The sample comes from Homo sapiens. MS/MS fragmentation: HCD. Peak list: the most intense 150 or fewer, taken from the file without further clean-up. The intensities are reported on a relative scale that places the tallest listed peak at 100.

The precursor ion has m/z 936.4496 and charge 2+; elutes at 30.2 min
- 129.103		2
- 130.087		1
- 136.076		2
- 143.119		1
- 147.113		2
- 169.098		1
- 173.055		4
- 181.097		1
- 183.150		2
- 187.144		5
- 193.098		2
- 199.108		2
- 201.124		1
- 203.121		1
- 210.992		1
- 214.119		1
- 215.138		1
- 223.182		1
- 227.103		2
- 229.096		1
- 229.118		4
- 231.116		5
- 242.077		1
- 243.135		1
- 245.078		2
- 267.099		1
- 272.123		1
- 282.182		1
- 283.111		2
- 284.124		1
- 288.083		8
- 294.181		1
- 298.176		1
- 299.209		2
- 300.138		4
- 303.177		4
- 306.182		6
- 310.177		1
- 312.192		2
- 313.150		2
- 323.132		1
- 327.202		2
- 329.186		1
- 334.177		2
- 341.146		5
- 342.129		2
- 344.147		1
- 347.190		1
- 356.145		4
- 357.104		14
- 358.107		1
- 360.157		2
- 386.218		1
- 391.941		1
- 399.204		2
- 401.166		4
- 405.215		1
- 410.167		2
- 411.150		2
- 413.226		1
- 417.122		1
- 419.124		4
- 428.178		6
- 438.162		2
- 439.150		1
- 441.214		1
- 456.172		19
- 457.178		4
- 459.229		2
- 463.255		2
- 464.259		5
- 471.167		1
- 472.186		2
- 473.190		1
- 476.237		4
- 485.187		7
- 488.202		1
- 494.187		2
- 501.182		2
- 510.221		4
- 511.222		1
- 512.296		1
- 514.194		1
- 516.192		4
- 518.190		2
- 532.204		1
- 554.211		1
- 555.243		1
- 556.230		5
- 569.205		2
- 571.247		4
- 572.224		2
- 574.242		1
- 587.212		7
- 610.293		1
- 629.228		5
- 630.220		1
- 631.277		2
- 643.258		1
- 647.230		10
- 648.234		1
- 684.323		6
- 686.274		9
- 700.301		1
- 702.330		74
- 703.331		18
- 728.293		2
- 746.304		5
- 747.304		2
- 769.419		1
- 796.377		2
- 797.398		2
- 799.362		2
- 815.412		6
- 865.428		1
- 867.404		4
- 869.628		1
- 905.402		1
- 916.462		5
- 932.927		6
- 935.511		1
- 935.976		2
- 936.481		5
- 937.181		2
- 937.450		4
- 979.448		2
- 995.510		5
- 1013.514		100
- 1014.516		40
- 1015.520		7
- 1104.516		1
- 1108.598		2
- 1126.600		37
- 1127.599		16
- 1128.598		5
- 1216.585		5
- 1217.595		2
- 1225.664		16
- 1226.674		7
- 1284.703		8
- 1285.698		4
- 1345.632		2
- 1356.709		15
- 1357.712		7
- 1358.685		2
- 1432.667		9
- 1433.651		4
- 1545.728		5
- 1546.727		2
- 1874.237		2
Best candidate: [Acetyl]-DGDSVMVLPTIPEEEAK, probability 0.98
Chemical formula: C80H130N18O31S
Error: -1.3 ppm
Intensity explained: 61%
Neutral mass: 1870.885 Da
Order not shown by the fragments: D1-S4, P12-E13, E15-A16
Ions assigned:
ion	m/z
y1-H2O+	129.103
y1-NH3+	130.087
y1+	147.113
int(GD)	173.055
int(PT-H2O)	181.097
int(TI-CO)	187.144
int(PT)	199.108
y2-NH3+	201.124
int(VM-CO)	203.121
int(TI)	215.138
int(PE)	227.103
int(VM)	231.116
int(LPT-H2O)	294.181
int(LPT)	312.192
y3-H2O+	329.186
y3+	347.190
int(PEE)	356.145
b4+	417.122
y4+	476.237
int(PEEE)	485.187
a5+	488.202
b5+	516.192
b6-H2O+	629.228
b6+	647.230
b6+ M+1	648.234
y6-H2O+	684.323
y6+	702.330
y6+ M+1	703.331
b7-H2O+	728.293
b7+	746.304
b7+ M+1	747.304
y7-H2O+	797.398
y7+	815.412
y8+	916.462
y9-H2O+	995.510
y9+	1013.514
y9+ M+1	1014.516
y9+ M+2	1015.520
y10-H2O+	1108.598
y10+	1126.600
y10+ M+1	1127.599
y10+ M+2	1128.598
y11+	1225.664
y11+ M+1	1226.674
y12+	1356.709
y12+ M+1	1357.712